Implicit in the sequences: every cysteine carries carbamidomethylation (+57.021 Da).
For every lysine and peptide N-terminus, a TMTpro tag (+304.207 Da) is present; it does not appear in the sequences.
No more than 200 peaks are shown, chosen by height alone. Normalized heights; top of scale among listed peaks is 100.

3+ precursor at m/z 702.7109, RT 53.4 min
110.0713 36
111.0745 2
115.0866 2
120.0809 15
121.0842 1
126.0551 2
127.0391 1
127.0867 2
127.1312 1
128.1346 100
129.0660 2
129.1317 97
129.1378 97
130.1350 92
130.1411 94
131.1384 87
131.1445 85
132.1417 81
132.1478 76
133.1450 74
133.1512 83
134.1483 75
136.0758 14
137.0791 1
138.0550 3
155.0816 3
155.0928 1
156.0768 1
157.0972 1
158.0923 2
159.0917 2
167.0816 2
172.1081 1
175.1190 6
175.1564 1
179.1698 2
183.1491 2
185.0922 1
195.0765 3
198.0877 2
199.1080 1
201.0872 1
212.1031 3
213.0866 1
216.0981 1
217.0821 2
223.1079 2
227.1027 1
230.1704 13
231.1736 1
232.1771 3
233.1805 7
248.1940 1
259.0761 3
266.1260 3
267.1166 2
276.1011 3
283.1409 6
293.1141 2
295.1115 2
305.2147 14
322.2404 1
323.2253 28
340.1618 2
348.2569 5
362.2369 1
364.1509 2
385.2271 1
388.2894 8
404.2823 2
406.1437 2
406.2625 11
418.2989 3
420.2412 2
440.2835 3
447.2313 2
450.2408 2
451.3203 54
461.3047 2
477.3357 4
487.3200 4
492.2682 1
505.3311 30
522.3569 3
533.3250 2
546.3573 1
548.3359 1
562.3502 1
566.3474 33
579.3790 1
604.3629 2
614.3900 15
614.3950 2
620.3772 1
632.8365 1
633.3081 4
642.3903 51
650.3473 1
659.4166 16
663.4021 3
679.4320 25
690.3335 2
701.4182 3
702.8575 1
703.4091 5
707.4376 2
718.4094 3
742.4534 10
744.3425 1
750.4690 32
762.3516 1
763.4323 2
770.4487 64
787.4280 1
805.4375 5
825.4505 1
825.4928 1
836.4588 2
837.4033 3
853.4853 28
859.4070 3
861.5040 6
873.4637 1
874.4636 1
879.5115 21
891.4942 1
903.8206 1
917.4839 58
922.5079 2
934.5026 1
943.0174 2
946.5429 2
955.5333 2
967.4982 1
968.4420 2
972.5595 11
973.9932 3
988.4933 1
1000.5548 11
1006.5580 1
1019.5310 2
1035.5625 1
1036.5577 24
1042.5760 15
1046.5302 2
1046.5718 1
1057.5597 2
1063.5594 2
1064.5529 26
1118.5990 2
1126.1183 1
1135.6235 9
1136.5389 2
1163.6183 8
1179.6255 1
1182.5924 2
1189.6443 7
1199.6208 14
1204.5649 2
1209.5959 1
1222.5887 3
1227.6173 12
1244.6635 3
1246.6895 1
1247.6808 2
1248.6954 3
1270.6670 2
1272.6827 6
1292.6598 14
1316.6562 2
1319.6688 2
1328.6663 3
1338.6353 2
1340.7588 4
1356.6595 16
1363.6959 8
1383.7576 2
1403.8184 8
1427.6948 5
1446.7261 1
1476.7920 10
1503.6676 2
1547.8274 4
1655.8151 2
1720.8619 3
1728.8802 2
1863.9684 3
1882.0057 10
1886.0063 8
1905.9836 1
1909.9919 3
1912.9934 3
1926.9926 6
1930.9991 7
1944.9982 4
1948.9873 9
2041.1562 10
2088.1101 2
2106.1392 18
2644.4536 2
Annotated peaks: 451.3203 y1 +K, 566.3474 y2 +D, 679.4320 y3 +L, 750.4690 y4 +A, 879.5115 y5 +E, 1042.5760 y6 +Y, 1189.6443 y7 +F, 406.2625 b1 +T, 505.3311 b2 +V, 642.3903 b3 +H, 770.4487 b4 +Q, 917.4839 b5 +M[+15.9949], 1064.5529 b6 +F, 1227.6173 b7 +Y, 1356.6595 b8 +E, 1427.6948 b9 +A, 1655.8151 b11 +LD, 548.3359 y2-H2O, 861.5040 y5-H2O, 1272.6827 y8-CH4SO, 1446.7261 y9-H2O, 487.3200 b2-H2O, 853.4853 b5-CH4SO, 450.2408 b5-H2O^2+, 1000.5548 b6-CH4SO, 1163.6183 b7-CH4SO, 1209.5959 b7-H2O, 1292.6598 b8-CH4SO, 1363.6959 b9-CH4SO, 1476.7920 b10-CH4SO, 477.3357 a2, 614.3900 a3, 742.4534 a4, 1036.5577 a6, 1199.6208 a7, 1328.6663 a8, 201.0872 int. EA, 266.1260 int. HQ, 267.1166 int. M[+15.9949]F-CO, 276.1011 int. QM[+15.9949], 293.1141 int. YE, 295.1115 int. M[+15.9949]F, 364.1509 int. YEA, 110.0713 imm(H), 120.0809 imm(F), 136.0758 imm(Y), 305.2147 cleaved tag, 127.1312 reporter, 128.1346 reporter, 129.1317 reporter, 129.1378 reporter, 130.1350 reporter, 130.1411 reporter, 131.1384 reporter, 131.1445 reporter, 132.1417 reporter, 132.1478 reporter, 133.1450 reporter, 133.1512 reporter, 134.1483 reporter, 111.0745 imm(H) iso1, 121.0842 imm(F) iso1, 137.0791 imm(Y) iso1
Assignment: TVHQM[+15.9949]FYEALDK
Chance of being right: 99%
Mods: oxidation on M5 | Monoisotopic mass: 2105.1113 Da | Cleavages seen: 11 of 11 | Species: Rattus norvegicus | Observed mass: 2105.111 Da | Termini: one end was not made by the enzyme | Order not shown by the fragments: none

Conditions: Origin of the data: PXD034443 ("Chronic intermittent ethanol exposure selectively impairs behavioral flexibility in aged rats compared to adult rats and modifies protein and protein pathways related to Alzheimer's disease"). Species of origin: Rattus norvegicus. Experimental condition: material: hippocampus; time: aged (70 weeks old at start); tmt mix: ethanol gavage and water gavage rats; fraction: 3. Enzymatic digestion was performed using trypsin. Acquired on Q Exactive HF.